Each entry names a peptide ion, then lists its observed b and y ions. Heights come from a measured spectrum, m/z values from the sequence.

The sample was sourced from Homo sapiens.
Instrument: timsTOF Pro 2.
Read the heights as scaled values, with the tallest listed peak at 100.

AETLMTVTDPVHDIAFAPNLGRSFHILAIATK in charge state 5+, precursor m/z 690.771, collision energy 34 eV
302.135	23	b3
503.319	39	y5
616.403	51	y6
762.374	38	b14^2
819.478	100	y15^2
928.531	43	y17^2
964.049	14	y18^2
1020.591	17	y19^2
1078.105	56	y20^2

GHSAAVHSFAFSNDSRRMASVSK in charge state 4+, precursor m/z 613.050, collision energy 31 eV
330.664	55	b7^2
420.245	95	y4
424.194	42	b5
511.282	100	y9^2
523.262	73	b6
556.767	75	b11^2
660.321	36	b7
669.333	33	y12^2
714.818	52	b14^2
742.867	44	y13^2
747.353	29	b8
758.334	94	b15^2
851.920	36	y15^2
895.436	68	y16^2
963.966	78	y17^2
1021.557	41	y9

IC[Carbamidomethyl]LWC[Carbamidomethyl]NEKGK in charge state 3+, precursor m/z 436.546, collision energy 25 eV
274.122	29	b2
332.229	11	y3
387.206	28	b3
461.216	25	y7^2
461.272	23	y4
517.758	30	y8^2
573.285	24	b4
575.315	92	y5
597.773	100	y9^2
735.345	35	y6
847.359	28	b6
921.425	42	y7
1034.509	35	y8

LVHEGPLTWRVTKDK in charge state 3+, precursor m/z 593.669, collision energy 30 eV
350.219	68	b3
479.261	60	b4
491.282	78	y4
517.277	90	b9^2
517.293	74	y8^2
622.362	65	y10^2
650.872	44	y11^2
715.394	55	y12^2
783.923	100	y13^2
816.946	55	b14^2
833.457	43	y14^2

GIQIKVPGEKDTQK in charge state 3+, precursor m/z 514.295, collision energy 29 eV
376.219	30	y3
412.255	41	b4
451.733	100	y8^2
491.246	36	y4
565.314	63	y10^2
583.332	64	b11^2
619.341	75	y5
621.856	48	y11^2
639.419	32	b6
685.886	63	y12^2
748.384	26	y6
805.405	20	y7
902.458	21	y8
922.536	42	b9
1001.526	34	y9